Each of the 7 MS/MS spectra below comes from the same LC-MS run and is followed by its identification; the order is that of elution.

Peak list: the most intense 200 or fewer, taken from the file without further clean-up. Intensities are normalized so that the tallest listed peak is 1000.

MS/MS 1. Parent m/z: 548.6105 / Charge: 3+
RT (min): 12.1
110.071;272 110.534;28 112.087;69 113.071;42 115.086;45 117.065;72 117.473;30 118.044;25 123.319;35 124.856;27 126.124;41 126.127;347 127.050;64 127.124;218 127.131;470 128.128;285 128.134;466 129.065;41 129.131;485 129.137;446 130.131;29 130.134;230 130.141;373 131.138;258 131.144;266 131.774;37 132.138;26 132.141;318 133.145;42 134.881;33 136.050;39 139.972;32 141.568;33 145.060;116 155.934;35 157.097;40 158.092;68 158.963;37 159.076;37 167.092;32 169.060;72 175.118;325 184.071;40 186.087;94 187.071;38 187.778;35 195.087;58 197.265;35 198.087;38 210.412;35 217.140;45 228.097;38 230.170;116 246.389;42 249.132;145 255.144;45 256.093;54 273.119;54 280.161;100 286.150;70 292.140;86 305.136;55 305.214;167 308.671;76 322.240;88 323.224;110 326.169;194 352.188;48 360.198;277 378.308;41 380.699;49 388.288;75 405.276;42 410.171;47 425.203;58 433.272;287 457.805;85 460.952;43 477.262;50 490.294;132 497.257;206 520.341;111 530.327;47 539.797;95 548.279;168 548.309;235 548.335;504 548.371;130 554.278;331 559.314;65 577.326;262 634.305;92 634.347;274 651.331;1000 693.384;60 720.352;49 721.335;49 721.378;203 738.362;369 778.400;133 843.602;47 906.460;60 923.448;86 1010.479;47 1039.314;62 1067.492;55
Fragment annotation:
| m/z | ion |
|---|---|
| 651.331 | y6 |
| 129.131 | reporter ion |
| 127.131 | reporter ion |
| 128.134 | reporter ion |
| 129.137 | reporter ion |
| 130.141 | reporter ion |
| 738.362 | y7 |
| 126.127 | reporter ion |
| 554.278 | y5 |
| 175.118 | y1 |
| 132.141 | reporter ion |
| 433.272 | b1 |
| 128.128 | reporter ion |
| 360.198 | y3 |
| 634.347 | b4 |
| 110.071 | imm H |
| 131.144 | reporter ion |
| 577.326 | b3 |
| 131.138 | reporter ion |
| 130.134 | reporter ion |
| 127.124 | reporter ion |
| 497.257 | y4 |
| 721.378 | b5 |
| 326.169 | y6 2+ |
| 305.214 | whole tag |
| 249.132 | y4 2+ |
| 778.400 | b6 |
| 490.294 | b2 |
| 145.060 | internal GS |
| 186.087 | internal GQ |
| 634.305 | y6-NH3 |
| 923.448 | y9 |
| 292.140 | internal PGH |
| 117.065 | internal GS-CO |
| 286.150 | y2-NH3 |
| 112.087 | imm R-NH3 |
| 158.092 | y1-NH3 |
| 559.314 | b3-H2O |
| 127.050 | internal GS-H2O |
| 693.384 | a5 |
| 906.460 | b7 |
| 425.203 | y8-NH3 2+ |
| 195.087 | internal GH |
| 1067.492 | y11 |
| 273.119 | internal SGQ |
| 720.352 | y7-H2O |
| 721.335 | y7-NH3 |
| 1010.479 | y10 |
| 405.276 | a1 |
| 133.145 | reporter ion |
| 126.124 | reporter ion |
| 167.092 | internal GH-CO |
| 130.131 | reporter ion |
| 132.138 | reporter ion |
Best candidate: [TMTpro]-QGSGSGQSPGHGQR (confidence 0.99)
PTMs: a TMTpro tag on the N-terminus
Matched intensity: 75%
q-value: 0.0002

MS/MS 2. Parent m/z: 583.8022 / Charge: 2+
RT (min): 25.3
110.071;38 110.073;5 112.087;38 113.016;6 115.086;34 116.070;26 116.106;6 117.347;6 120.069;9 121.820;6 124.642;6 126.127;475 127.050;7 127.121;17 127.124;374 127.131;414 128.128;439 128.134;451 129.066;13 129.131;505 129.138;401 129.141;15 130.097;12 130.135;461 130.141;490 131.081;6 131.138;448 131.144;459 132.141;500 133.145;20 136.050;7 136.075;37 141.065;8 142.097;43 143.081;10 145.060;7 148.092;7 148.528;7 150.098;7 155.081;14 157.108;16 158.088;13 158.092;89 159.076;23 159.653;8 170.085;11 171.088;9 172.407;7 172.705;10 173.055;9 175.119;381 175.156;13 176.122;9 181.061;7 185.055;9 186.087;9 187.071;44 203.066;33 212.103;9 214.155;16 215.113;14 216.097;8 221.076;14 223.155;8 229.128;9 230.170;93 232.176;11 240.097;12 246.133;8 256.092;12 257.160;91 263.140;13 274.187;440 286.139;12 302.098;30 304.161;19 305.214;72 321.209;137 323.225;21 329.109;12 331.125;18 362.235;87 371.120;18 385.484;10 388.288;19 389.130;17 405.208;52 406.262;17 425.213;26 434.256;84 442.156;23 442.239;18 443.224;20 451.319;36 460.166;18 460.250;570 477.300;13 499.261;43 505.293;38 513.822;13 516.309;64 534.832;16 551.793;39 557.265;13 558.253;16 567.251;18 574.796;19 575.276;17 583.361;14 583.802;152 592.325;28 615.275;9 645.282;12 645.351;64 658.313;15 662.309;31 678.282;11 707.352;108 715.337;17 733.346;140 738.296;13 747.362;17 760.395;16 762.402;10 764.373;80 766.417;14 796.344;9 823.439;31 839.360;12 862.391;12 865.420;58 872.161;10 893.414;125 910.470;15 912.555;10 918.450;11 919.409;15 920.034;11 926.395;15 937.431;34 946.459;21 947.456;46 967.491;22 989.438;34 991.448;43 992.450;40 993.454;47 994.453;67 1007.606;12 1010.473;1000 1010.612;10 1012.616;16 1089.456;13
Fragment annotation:
| m/z | ion |
|---|---|
| 460.250 | y4 |
| 129.131 | reporter ion |
| 132.141 | reporter ion |
| 130.141 | reporter ion |
| 126.127 | reporter ion |
| 130.135 | reporter ion |
| 131.144 | reporter ion |
| 128.134 | reporter ion |
| 131.138 | reporter ion |
| 274.187 | y2 |
| 128.128 | reporter ion |
| 127.131 | reporter ion |
| 129.138 | reporter ion |
| 175.119 | y1 |
| 127.124 | reporter ion |
| 583.802 | p 2+ |
| 733.346 | y7 |
| 893.414 | b6 |
| 707.352 | b4 |
| 257.160 | y2-NH3 |
| 158.092 | y1-NH3 |
| 434.256 | b1 |
| 764.373 | b5 |
| 305.214 | whole tag |
| 865.420 | a6 |
| 187.071 | internal GE |
| 112.087 | imm R-NH3 |
| 505.293 | b2 |
| 203.066 | internal SD |
| 662.309 | y6 |
| 302.098 | internal DGE |
| 592.325 | b3 |
| 159.076 | internal AS |
| 133.145 | reporter ion |
| 443.224 | y4-NH3 |
| 574.796 | p-H2O 2+ |
| 442.239 | y4-H2O |
| 331.125 | internal ASDG |
| 575.276 | y5 |
| 389.130 | internal SDGE |
| 127.121 | reporter ion |
| 715.337 | y7-H2O |
| 406.262 | a1 |
| 558.253 | y5-NH3 |
| 157.108 | y1-H2O |
| 129.141 | reporter ion |
| 557.265 | y5-H2O |
| 477.300 | a2 |
| 286.139 | internal GEV |
| 645.282 | y6-NH3 |
| 185.055 | internal SD-H2O |
| 176.122 | y1 iso1 |
| 173.055 | internal DG |
| 141.065 | internal AS-H2O |
| 145.060 | internal DG-CO |
| 131.081 | internal AS-CO |
Best candidate: [TMTpro]-EASDGEVR (confidence 0.99)
PTMs: a TMTpro tag on the N-terminus
Matched intensity: 73%
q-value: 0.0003
Further peaks fit a co-eluting peptide: [TMTpro]-SRDYSGSQGGYDR, 3+, precursor 584.61. Ions: y5 567.251, y8 839.360, y9 926.395, y10 1089.456

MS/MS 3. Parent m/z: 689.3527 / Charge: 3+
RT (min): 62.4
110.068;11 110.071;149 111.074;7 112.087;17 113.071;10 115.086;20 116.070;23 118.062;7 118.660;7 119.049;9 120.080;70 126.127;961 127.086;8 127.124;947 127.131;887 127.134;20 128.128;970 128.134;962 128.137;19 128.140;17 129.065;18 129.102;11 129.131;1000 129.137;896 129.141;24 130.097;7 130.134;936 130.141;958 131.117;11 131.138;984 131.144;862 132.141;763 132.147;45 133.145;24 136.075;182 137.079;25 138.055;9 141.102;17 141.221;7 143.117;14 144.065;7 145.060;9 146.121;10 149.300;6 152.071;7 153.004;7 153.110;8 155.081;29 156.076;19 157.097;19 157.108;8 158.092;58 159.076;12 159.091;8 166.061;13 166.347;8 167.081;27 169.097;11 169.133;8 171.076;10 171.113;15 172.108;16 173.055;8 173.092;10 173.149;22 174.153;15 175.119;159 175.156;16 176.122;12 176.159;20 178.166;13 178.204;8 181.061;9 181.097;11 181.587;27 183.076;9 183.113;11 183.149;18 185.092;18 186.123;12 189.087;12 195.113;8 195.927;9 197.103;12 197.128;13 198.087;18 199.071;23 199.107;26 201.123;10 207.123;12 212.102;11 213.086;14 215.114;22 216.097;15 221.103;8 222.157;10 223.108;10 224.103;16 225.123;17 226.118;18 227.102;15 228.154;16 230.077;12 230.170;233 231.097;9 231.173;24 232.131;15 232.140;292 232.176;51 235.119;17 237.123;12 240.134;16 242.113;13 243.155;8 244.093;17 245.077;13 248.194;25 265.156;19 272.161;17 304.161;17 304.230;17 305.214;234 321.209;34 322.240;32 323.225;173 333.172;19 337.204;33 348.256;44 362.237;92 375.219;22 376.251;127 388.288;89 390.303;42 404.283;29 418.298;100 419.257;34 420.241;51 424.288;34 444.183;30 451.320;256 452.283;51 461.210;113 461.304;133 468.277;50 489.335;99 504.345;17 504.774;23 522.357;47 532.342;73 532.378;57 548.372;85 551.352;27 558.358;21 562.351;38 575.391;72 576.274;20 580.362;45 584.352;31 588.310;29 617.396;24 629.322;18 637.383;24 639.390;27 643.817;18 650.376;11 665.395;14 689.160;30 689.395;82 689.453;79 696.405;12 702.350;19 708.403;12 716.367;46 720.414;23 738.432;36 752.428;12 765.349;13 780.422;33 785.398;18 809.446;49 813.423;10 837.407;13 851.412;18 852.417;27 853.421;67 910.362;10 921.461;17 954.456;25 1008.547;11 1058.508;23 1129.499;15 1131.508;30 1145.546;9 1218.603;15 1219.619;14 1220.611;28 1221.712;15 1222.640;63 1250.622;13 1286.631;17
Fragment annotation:
| m/z | ion |
|---|---|
| 129.131 | reporter ion |
| 131.138 | reporter ion |
| 128.128 | reporter ion |
| 128.134 | reporter ion |
| 126.127 | reporter ion |
| 130.141 | reporter ion |
| 127.124 | reporter ion |
| 130.134 | reporter ion |
| 129.137 | reporter ion |
| 127.131 | reporter ion |
| 131.144 | reporter ion |
| 132.141 | reporter ion |
| 232.140 | y2 |
| 305.214 | whole tag |
| 136.075 | imm Y |
| 175.119 | y1 |
| 461.210 | y4 |
| 120.080 | imm F |
| 158.092 | y1-NH3 |
| 452.283 | b1 |
| 132.147 | reporter ion |
| 424.288 | a1 |
| 780.422 | b4 |
| 444.183 | y4-NH3 |
| 551.352 | b2 |
| 137.079 | imm Y iso1 |
| 133.145 | reporter ion |
| 129.141 | reporter ion |
| 1058.508 | b6 |
| 504.774 | y6 2+ |
| 215.114 | y2-NH3 |
| 127.134 | reporter ion |
| 128.137 | reporter ion |
| 643.817 | y8 2+ |
| 1286.631 | y8 |
| 112.087 | imm R-NH3 |
| 128.140 | reporter ion |
| 665.395 | b3 |
| 176.122 | y1 iso1 |
| 752.428 | a4 |
| 1008.547 | y6 |
| 157.108 | y1-H2O |
Best candidate: [TMTpro]-FVNDYDK[TMTpro]DNDGR (confidence 0.99)
PTMs: a TMTpro tag on the N-terminus and a TMTpro tag on K7
Matched intensity: 74%
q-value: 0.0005

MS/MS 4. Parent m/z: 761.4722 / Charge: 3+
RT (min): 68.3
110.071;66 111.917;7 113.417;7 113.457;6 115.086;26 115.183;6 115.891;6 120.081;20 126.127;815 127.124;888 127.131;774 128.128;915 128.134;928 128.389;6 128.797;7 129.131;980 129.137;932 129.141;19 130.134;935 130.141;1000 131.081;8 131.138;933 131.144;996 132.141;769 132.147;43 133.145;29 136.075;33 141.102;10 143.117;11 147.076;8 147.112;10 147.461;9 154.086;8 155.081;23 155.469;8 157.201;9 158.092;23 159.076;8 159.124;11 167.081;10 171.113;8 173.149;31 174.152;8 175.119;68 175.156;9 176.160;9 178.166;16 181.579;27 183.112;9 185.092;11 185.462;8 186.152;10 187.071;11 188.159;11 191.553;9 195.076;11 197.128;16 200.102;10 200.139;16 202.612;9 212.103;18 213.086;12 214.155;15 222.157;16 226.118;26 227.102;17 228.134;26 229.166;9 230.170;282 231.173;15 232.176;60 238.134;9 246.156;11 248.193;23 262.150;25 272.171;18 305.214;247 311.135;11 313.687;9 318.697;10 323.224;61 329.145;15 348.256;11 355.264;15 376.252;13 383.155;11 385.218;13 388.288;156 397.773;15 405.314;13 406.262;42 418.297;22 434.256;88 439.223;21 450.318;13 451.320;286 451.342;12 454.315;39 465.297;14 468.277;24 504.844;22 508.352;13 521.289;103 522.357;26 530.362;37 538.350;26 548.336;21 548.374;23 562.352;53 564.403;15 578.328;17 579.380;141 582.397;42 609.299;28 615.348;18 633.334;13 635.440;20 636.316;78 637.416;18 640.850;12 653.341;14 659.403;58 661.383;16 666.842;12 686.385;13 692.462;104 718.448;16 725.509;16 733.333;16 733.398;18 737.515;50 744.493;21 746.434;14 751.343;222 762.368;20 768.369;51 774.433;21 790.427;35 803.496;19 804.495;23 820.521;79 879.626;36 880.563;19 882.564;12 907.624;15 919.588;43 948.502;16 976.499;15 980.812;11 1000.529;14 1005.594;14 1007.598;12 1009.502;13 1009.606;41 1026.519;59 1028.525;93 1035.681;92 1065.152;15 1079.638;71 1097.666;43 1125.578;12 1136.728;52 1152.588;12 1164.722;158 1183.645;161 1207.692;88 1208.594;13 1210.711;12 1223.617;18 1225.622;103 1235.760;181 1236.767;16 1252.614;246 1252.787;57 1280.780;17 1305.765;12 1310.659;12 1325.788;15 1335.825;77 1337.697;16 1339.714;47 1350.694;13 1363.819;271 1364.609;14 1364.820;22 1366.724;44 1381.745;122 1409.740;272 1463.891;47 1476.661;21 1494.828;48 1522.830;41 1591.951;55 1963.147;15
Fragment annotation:
| m/z | ion |
|---|---|
| 130.141 | reporter ion |
| 131.144 | reporter ion |
| 129.131 | reporter ion |
| 130.134 | reporter ion |
| 131.138 | reporter ion |
| 129.137 | reporter ion |
| 128.134 | reporter ion |
| 128.128 | reporter ion |
| 127.124 | reporter ion |
| 126.127 | reporter ion |
| 127.131 | reporter ion |
| 132.141 | reporter ion |
| 451.320 | y1 |
| 1363.819 | b7 |
| 305.214 | whole tag |
| 1235.760 | b6 |
| 1164.722 | b5 |
| 579.380 | y2 |
| 692.462 | y3 |
| 1035.681 | b4 |
| 820.521 | y4 |
| 1335.825 | a7 |
| 562.352 | y2-NH3 |
| 1136.728 | a5 |
| 737.515 | b1 |
| 132.147 | reporter ion |
| 919.588 | y5 |
| 454.315 | b3 2+ |
| 879.626 | a3 |
| 133.145 | reporter ion |
| 1364.820 | b7 iso1 |
| 129.141 | reporter ion |
| 803.496 | y4-NH3 |
| 1236.767 | b6 iso1 |
| 397.773 | b2 2+ |
| 907.624 | b3 |
| 329.145 | internal QEA |
| 311.135 | internal QEA-H2O |
Best candidate: [TMTpro]-K[TMTpro]GIQEAQVQLQK[TMTpro] (confidence 0.99)
PTMs: a TMTpro tag on the N-terminus, a TMTpro tag on K1 and a TMTpro tag on K12
Matched intensity: 73%
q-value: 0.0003

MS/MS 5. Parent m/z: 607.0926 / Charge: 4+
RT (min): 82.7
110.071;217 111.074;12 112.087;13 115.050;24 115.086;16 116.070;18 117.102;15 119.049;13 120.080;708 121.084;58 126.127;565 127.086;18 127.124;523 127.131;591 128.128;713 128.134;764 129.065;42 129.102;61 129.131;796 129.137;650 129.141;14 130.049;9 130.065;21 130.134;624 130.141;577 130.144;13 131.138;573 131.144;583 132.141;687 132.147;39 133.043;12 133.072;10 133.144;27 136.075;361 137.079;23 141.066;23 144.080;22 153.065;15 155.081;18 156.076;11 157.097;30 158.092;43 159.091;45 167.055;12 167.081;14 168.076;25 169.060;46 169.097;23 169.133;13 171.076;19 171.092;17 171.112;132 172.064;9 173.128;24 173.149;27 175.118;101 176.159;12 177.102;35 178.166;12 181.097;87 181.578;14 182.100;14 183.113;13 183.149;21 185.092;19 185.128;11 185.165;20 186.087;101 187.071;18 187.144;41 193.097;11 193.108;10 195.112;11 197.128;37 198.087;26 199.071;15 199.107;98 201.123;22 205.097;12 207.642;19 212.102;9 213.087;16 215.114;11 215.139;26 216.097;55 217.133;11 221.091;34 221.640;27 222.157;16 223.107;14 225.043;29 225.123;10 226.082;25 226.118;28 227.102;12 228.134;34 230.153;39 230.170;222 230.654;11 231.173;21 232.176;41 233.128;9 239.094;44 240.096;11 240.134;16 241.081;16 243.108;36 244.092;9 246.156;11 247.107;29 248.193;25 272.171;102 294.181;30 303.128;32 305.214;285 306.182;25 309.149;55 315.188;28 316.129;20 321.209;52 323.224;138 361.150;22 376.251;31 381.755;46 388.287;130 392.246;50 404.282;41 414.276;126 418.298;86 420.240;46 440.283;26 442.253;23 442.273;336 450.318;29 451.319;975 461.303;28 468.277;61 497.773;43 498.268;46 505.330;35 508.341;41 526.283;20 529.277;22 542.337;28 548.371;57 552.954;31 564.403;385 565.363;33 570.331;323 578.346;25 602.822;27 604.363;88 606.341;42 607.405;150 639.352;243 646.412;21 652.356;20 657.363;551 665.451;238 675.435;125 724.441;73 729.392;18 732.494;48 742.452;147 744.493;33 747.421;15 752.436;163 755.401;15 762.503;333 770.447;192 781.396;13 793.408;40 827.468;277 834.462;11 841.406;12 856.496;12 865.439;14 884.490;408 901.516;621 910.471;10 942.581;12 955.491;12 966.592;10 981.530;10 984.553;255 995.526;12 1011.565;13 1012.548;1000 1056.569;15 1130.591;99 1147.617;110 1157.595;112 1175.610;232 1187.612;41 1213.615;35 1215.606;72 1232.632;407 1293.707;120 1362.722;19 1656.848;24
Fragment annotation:
| m/z | ion |
|---|---|
| 1012.548 | b7 |
| 451.319 | y1 |
| 129.131 | reporter ion |
| 128.134 | reporter ion |
| 128.128 | reporter ion |
| 120.080 | imm F |
| 132.141 | reporter ion |
| 129.137 | reporter ion |
| 130.134 | reporter ion |
| 127.131 | reporter ion |
| 131.144 | reporter ion |
| 130.141 | reporter ion |
| 131.138 | reporter ion |
| 126.127 | reporter ion |
| 657.363 | b3 |
| 127.124 | reporter ion |
| 884.490 | b6 |
| 1232.632 | b9 |
| 564.403 | y2 |
| 136.075 | imm Y |
| 442.273 | b1 |
| 762.503 | y4 |
| 570.331 | b2 |
| 305.214 | whole tag |
| 827.468 | b5 |
| 984.553 | a7 |
| 639.352 | b3-H2O |
| 665.451 | y3 |
| 1175.610 | b8 |
| 110.071 | imm H |
| 770.447 | b4 |
| 752.436 | b4-H2O |
| 742.452 | a4 |
| 171.112 | internal LG |
| 414.276 | a1 |
| 1157.595 | b8-H2O |
| 1147.617 | a8 |
| 186.087 | internal GQ |
| 199.107 | internal PT |
| 181.097 | internal PT-H2O |
| 1215.606 | b9-NH3 |
| 129.102 | internal GV-CO |
| 121.084 | imm F iso1 |
| 216.097 | internal QS |
| 381.755 | y4 2+ |
| 498.268 | b7-NH3 2+ |
| 497.773 | b7-H2O 2+ |
| 158.092 | internal GQ-CO |
| 187.144 | internal TI-CO |
| 132.147 | reporter ion |
| 197.128 | internal TI-H2O |
| 243.108 | internal GGQ |
| 177.102 | internal GF-CO |
| 221.091 | internal YG |
| 228.134 | internal VQ |
| 744.493 | y4-H2O |
| 157.097 | internal GV |
| 542.337 | a2 |
| 221.640 | b1 2+ |
| 133.144 | reporter ion |
| 198.087 | internal QS-H2O |
| 215.139 | internal TI |
| 173.128 | internal SL-CO |
| 115.050 | internal GG |
| 137.079 | imm Y iso1 |
| 201.123 | internal SL |
| 129.141 | reporter ion |
| 182.100 | internal PT-H2O iso1 |
| 183.113 | internal SL-H2O |
| 130.144 | reporter ion |
| 995.526 | b7-NH3 |
| 856.496 | a6 |
| 111.074 | imm H iso1 |
| 205.097 | internal GF |
| 193.097 | internal YG-CO |
| 966.592 | y6 |
Best candidate: [TMTpro]-HQSLGGQYGVQGFPTIK[TMTpro] (confidence 0.99)
PTMs: a TMTpro tag on the N-terminus and a TMTpro tag on K17
Matched intensity: 79%
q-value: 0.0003

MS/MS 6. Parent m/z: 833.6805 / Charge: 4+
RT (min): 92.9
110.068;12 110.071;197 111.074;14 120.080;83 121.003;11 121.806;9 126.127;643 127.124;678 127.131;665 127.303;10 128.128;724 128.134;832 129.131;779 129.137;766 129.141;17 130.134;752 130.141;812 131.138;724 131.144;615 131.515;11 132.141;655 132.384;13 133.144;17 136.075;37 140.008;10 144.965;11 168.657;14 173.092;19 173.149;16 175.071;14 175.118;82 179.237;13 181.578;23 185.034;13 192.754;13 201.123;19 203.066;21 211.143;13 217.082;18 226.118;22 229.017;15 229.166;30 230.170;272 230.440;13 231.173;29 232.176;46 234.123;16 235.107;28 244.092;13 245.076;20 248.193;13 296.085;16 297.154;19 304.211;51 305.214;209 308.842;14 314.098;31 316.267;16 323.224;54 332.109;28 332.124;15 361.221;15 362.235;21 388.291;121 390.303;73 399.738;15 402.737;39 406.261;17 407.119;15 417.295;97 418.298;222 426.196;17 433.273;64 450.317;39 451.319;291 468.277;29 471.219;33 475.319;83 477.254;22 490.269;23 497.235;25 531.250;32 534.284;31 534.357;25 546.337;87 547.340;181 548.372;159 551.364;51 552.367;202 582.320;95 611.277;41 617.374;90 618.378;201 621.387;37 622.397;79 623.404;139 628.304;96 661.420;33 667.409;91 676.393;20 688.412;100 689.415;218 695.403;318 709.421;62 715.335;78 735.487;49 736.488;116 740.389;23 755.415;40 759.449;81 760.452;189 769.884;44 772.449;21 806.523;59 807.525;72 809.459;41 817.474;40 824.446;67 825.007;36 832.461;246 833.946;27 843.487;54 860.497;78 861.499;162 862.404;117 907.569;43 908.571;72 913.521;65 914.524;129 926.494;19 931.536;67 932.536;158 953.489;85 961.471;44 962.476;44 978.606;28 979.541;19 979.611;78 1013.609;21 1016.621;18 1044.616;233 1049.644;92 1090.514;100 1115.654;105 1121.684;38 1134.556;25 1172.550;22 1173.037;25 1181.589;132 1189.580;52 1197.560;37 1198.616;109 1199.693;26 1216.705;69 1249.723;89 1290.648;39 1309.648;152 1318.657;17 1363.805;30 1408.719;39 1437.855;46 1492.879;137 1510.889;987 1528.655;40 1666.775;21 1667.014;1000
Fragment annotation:
| m/z | ion |
|---|---|
| 128.134 | reporter ion |
| 130.141 | reporter ion |
| 129.131 | reporter ion |
| 129.137 | reporter ion |
| 130.134 | reporter ion |
| 128.128 | reporter ion |
| 131.138 | reporter ion |
| 127.124 | reporter ion |
| 127.131 | reporter ion |
| 132.141 | reporter ion |
| 126.127 | reporter ion |
| 131.144 | reporter ion |
| 451.319 | y1 |
| 305.214 | whole tag |
| 548.372 | y2 |
| 1181.589 | y16-NH3 2+ |
| 953.489 | b6 |
| 475.319 | b2 |
| 120.080 | imm F |
| 824.446 | b5 |
| 709.421 | b4 |
| 1528.655 | b11 |
| 621.387 | y6 2+ |
| 1197.560 | b8 |
| 534.357 | y4 2+ |
| 362.235 | b1 |
| 772.449 | y9 2+ |
| 129.141 | reporter ion |
| 133.144 | reporter ion |
Best candidate: [TMTpro]-GLFSDEEDSEDLFSSQSSSK[TMTpro]PK[TMTpro] (confidence 0.90)
PTMs: a TMTpro tag on the N-terminus, a TMTpro tag on K20 and a TMTpro tag on K22
Matched intensity: 50%
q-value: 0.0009
Further peaks fit a co-eluting peptide: [TMTpro]-YGGLHFSDQVEVFSPPGSDR, 3+, precursor 833.41. Ions: y1 175.118, y5 531.250, b3 582.320, y6 628.304, b4 695.403, y7 715.335, b5 832.461, y8 862.404, y9 961.471, y10 1090.514, y11 1189.580, b9 1309.648, b10 1408.719, y15 1666.775

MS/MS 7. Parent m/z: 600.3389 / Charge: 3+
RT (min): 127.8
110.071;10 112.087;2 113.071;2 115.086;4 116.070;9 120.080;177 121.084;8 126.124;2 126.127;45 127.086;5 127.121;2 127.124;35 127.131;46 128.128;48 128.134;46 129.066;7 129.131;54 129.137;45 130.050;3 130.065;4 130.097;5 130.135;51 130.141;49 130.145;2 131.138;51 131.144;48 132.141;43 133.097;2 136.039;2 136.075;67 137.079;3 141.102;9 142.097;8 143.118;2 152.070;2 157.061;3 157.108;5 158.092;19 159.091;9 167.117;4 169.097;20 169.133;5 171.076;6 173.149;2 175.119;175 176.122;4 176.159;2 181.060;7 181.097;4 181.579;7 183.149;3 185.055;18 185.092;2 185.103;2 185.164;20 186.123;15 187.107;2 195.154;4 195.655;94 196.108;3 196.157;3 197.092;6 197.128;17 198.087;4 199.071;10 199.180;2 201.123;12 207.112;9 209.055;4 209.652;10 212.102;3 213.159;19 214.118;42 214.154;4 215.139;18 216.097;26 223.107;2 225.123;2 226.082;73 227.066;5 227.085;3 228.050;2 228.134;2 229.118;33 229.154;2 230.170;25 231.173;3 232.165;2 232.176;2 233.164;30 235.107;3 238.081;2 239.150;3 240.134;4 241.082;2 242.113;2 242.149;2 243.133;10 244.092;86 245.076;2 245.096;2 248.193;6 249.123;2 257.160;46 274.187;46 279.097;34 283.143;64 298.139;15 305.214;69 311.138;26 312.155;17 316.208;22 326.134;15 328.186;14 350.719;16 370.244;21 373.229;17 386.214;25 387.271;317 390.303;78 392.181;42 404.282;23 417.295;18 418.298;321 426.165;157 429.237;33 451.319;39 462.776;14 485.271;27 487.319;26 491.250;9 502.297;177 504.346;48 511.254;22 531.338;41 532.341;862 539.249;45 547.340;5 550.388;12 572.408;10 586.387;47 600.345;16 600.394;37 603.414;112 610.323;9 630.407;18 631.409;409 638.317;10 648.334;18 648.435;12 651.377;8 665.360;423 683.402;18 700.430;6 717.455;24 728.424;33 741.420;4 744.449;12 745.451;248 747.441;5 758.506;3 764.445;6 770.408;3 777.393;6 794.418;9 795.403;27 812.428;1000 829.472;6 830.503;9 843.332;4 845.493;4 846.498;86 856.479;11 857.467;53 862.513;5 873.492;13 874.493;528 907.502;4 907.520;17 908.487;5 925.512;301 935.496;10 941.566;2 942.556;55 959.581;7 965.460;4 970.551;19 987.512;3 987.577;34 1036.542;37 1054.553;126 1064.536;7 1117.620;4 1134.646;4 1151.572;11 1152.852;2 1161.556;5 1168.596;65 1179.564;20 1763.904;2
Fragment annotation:
| m/z | ion |
|---|---|
| 812.428 | y6 |
| 532.341 | b2 |
| 874.493 | b5 |
| 665.360 | y5 |
| 631.409 | b3 |
| 418.298 | b1 |
| 387.271 | y3 |
| 925.512 | y7 |
| 745.451 | b4 |
| 502.297 | y4 |
| 120.080 | imm F |
| 175.119 | y1 |
| 426.165 | internal FYD |
| 1054.553 | y8 |
| 603.414 | a3 |
| 244.092 | internal NE |
| 846.498 | a5 |
| 390.303 | a1 |
| 226.082 | internal NE-H2O |
| 305.214 | whole tag |
| 136.075 | imm Y |
| 1168.596 | y9 |
| 283.143 | internal FY-CO |
| 129.131 | reporter ion |
| 857.467 | b5-NH3 |
| 130.135 | reporter ion |
| 131.138 | reporter ion |
| 130.141 | reporter ion |
| 504.346 | a2 |
| 131.144 | reporter ion |
| 128.128 | reporter ion |
| 274.187 | y2 |
| 257.160 | y2-NH3 |
| 128.134 | reporter ion |
| 127.131 | reporter ion |
| 126.127 | reporter ion |
| 129.137 | reporter ion |
| 539.249 | internal IFYD |
| 132.141 | reporter ion |
| 214.118 | internal NV |
| 392.181 | internal YDL |
| 1036.542 | y8-H2O |
| 127.124 | reporter ion |
| 279.097 | internal YD |
| 987.577 | b6 |
| 229.118 | internal DL |
| 728.424 | b4-NH3 |
| 485.271 | y4-NH3 |
| 795.403 | y6-NH3 |
| 216.097 | internal NE-CO |
| 311.138 | internal FY |
| 717.455 | a4 |
| 370.244 | y3-NH3 |
| 185.164 | internal LV-CO |
| 213.159 | internal LV |
| 970.551 | b6-NH3 |
| 158.092 | y1-NH3 |
| 648.334 | y5-NH3 |
| 215.139 | internal EI-CO |
| 186.123 | internal NV-CO |
| 328.186 | internal DLV |
| 201.123 | internal DL-CO |
| 856.479 | b5-H2O |
| 1151.572 | y9-NH3 |
| 243.133 | internal EI |
| 491.250 | internal YDLV |
| 794.418 | y6-H2O |
| 121.084 | imm F iso1 |
| 959.581 | a6 |
| 157.108 | y1-H2O |
| 908.487 | y7-NH3 |
| 907.502 | y7-H2O |
| 1117.620 | b7-NH3 |
| 176.122 | y1 iso1 |
| 1134.646 | b7 |
| 227.085 | internal NE-H2O iso1 |
| 137.079 | imm Y iso1 |
| 126.124 | reporter ion |
| 130.145 | reporter ion |
| 127.121 | reporter ion |
| 245.096 | internal NE iso1 |
| 225.123 | internal EI-H2O |
| 112.087 | imm R-NH3 |
Best candidate: [TMTpro]-INVNEIFYDLVR (confidence 0.99)
PTMs: a TMTpro tag on the N-terminus
Matched intensity: 86%
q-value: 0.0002

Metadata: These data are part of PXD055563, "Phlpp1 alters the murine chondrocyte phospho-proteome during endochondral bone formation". Organism: Mus musculus. Experimental condition: material: chondrocytes; extract: total protein (unenriched); fraction: 02. The protein sample was treated with trypsin for digestion. The data come from Orbitrap Fusion Lumos.